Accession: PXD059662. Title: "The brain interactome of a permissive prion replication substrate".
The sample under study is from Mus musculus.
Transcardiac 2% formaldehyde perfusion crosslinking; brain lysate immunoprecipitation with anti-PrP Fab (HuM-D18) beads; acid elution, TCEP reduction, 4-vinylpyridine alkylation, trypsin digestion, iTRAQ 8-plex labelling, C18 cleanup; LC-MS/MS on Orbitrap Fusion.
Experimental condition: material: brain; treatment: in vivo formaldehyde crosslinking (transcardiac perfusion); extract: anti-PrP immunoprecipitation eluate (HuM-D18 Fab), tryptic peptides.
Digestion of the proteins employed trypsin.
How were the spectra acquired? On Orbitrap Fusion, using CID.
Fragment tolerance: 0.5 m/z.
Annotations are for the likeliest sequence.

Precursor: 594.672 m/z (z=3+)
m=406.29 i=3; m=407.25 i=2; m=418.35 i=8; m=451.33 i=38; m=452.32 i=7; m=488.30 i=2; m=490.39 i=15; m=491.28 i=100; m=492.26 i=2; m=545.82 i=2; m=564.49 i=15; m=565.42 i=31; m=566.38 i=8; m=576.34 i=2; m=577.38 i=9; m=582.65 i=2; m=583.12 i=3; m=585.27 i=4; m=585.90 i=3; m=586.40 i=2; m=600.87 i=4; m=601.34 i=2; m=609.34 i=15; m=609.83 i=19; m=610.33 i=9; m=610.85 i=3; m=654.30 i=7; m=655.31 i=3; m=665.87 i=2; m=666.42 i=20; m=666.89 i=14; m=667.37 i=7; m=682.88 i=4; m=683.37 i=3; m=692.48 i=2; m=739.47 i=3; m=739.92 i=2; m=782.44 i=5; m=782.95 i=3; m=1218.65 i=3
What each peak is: 418.35 -> b1; 451.33 -> y1; 452.32 -> y1 iso1; 545.82 -> b7^2; 564.49 -> y2; 565.42 -> b2; 566.38 -> b2 iso1; 609.34 -> y8^2; 666.42 -> b9^2; 682.88 -> y9^2; 692.48 -> y3; 1218.65 -> b8
Possible sequences:
#1 (+304.21)-IFPPSDEQLK(+304.21) - 90%
Theoretical neutral mass: 1781.0185 Da | Explained intensity: 39% | Bonds covered: 5 of 9 | Measured neutral mass: 1780.994 Da | Peptide ends: one end was not made by the enzyme